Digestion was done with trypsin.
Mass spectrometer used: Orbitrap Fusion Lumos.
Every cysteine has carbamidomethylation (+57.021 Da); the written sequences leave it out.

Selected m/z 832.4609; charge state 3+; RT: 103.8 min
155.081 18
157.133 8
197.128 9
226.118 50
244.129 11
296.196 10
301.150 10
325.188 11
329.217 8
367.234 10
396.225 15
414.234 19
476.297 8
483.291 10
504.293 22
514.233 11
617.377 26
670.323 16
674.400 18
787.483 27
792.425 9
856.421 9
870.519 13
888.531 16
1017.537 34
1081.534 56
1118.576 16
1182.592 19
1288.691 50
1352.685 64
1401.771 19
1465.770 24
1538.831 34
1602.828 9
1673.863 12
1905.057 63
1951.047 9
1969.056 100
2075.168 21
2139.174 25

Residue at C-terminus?
It is lysine (K).

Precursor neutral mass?
Mass (neutral) 2494.361 Da, computed as (m/z − 1.00728) × 3.

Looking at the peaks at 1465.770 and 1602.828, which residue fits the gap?
Gap 137.058: histidine (H), residue mass 137.059.

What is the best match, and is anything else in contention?
ATAIGIPVVAHLGLTPQSVGVM[Oxidation]GYK
Certainty: 99%
Close rivals: none in contention

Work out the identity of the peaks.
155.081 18 b_2-H2O
157.133 8 unknown
197.128 9 int. PV
226.118 50 b_3-H2O
244.129 11 b_3
296.196 10 int. PVV
301.150 10 unknown
325.188 11 unknown
329.217 8 unknown
367.234 10 int. GIPV
396.225 15 b_5-H2O
414.234 19 b_5
476.297 8 unknown
483.291 10 unknown
504.293 22 int. PVVAH
514.233 11 y_4
617.377 26 int. PVVAHL
670.323 16 y_6
674.400 18 unknown
787.483 27 unknown
792.425 9 y_8-CH4SO
856.421 9 y_8
870.519 13 unknown
888.531 16 unknown
1017.537 34 y_10-CH4SO
1081.534 56 y_10
1118.576 16 y_11-CH4SO
1182.592 19 y_11
1288.691 50 y_13-CH4SO
1352.685 64 y_13
1401.771 19 y_14-CH4SO
1465.770 24 y_14
1538.831 34 y_15-CH4SO
1602.828 9 y_15
1673.863 12 y_16
1905.057 63 y_19-CH4SO
1951.047 9 y_19-H2O
1969.056 100 y_19
2075.168 21 y_21-CH4SO
2139.174 25 y_21

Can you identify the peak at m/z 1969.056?
The peak at m/z 1969.056 is the ion y_19, which here means the last 19 residues (PVVAHLGLTPQSVGVMGYK), charge 1+.

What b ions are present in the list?
b3 and b5.

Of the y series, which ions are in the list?
y4, y6, y8, y10, y11, y13, y14, y15, y16, y19 and y21.